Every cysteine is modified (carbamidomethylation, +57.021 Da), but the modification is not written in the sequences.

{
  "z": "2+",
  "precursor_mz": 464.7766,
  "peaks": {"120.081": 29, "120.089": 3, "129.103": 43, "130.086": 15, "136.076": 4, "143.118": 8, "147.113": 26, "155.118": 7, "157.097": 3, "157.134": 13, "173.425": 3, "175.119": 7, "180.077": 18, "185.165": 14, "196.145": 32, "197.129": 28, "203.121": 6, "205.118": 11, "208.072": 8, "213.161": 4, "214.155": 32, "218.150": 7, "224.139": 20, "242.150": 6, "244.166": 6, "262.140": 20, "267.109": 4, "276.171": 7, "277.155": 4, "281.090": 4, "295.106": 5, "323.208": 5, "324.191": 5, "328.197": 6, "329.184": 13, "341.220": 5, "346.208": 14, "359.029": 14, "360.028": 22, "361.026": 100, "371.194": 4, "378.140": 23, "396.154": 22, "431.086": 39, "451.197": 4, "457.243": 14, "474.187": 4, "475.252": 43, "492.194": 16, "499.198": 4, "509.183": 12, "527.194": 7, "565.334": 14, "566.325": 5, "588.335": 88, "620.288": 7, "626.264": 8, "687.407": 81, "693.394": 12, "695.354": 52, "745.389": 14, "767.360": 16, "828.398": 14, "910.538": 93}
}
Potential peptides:
- QLVLEQAK (near certain)
Mods: none | Elemental formula: C41H73N11O13 | Precursor error: -0.3 ppm | Explained intensity: 39% | Backbone bonds with an ion: 6 of 7 | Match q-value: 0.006 | Stretches of unproven order: Q1-L2
What each peak is: 129.103 = y1-H2O, 130.086 = y1-NH3, 147.113 = y1, 214.155 = a2, 218.150 = y2, 224.139 = b2-H2O, 242.150 = b2, 323.208 = b3-H2O, 324.191 = b3-NH3, 328.197 = y3-H2O, 329.184 = y3-NH3, 341.220 = b3, 346.208 = y3, 371.194 = int(LEQ), 457.243 = y4-H2O, 475.252 = y4, 565.334 = b5-H2O, 566.325 = b5-NH3, 588.335 = y5, 687.407 = y6, 693.394 = b6-H2O

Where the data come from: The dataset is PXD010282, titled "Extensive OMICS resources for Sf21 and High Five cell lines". Organisms in this study: Spodoptera frugiperda and Trichoplusia ni. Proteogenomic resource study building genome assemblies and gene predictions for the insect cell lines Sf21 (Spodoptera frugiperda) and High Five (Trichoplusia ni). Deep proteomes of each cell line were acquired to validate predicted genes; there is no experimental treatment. Sample conditions: strain: High Five; material: cells; extract: tryptic peptides, high pH reversed-phase prefractionated; method: MaxQuant Andromeda peak list, HCD FTMS. Proteins were proteolysed with trypsin. Note that fragments of known charge are reported as if singly charged.